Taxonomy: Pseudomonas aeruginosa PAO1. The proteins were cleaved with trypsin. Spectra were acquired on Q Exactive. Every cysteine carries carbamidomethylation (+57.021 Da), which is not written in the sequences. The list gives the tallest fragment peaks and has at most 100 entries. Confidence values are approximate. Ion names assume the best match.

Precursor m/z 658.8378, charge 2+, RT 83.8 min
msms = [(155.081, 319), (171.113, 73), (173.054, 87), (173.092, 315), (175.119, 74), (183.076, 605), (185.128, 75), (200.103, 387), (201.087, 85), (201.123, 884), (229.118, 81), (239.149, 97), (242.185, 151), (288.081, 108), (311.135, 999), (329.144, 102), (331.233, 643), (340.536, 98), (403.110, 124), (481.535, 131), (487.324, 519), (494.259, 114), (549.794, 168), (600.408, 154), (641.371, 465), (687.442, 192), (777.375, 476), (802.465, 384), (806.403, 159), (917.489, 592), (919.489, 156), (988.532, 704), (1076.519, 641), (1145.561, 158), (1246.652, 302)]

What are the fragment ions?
{"331.233": "y3", "487.324": "y5", "600.408": "y6", "687.442": "y7", "802.465": "y8", "917.489": "y9", "988.532": "y10", "201.087": "b2", "329.144": "b3", "242.185": "y2-H2O", "549.794": "y11-H2O++", "183.076": "b2-H2O", "311.135": "b3-H2O", "173.092": "a2", "171.113": "internal IG", "185.128": "internal AL", "200.103": "internal AQ", "201.123": "internal SI"}

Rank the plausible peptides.
EAQADDSIGVALK
Confidence: 99%

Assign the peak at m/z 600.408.
That peak, m/z 600.408, is y6: the last 6 residues (IGVALK), charge 1+.

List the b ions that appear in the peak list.
b2 and b3.